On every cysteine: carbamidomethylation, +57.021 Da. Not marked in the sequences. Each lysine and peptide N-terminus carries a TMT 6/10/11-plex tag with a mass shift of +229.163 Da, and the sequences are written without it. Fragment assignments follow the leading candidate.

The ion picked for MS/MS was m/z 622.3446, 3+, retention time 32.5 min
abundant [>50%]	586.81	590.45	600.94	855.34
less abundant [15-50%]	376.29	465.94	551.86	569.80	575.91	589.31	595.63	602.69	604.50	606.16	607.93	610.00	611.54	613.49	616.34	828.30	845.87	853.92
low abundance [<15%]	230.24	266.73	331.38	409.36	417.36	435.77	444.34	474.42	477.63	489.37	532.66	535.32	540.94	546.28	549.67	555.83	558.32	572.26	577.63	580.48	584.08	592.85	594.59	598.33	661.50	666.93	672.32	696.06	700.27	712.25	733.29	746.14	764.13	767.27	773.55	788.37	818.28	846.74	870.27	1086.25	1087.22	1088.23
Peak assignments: 266.73 (y2(2+) +KR); 661.50 (y3 +E); 589.31 (y8(2+)); 444.34 (b2 +TL); 558.32 (b3 +N); 602.69 (b9(2+)); 845.87 (b11(2+) +EK); 672.32 (b4-NH3); 616.34 (precursor-H2O(3+))
Peptide call: TLNMTTSPEEKR, probability 90%
Monoisotopic mass: 1864.0130 Da
Share of listed intensity explained: 11%
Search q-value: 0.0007
Protein: GMP synthase [glutamine-hydrolyzing] (GMPS, P49915)
Residues: 326-337
Taxon: Homo sapiens
Residues whose order the peaks leave open: T1-L2, T5-E9

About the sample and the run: The specimen is from Homo sapiens. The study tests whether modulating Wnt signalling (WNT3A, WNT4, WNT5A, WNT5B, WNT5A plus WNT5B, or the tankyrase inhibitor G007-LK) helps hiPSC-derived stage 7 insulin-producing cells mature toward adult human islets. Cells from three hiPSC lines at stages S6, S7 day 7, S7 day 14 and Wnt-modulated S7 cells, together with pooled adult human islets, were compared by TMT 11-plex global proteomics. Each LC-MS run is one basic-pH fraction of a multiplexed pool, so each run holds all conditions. Experimental condition: run type: fraction series; material: hiPSC-derived pancreatic endocrine cells and adult pancreatic islets (mixed in TMT pool); extract: basic pH reversed-phase peptide fraction. The protease used was trypsin. MS instrument: Orbitrap Fusion | fragmentation: CID. Expect fragment mass errors of up to 0.5 m/z.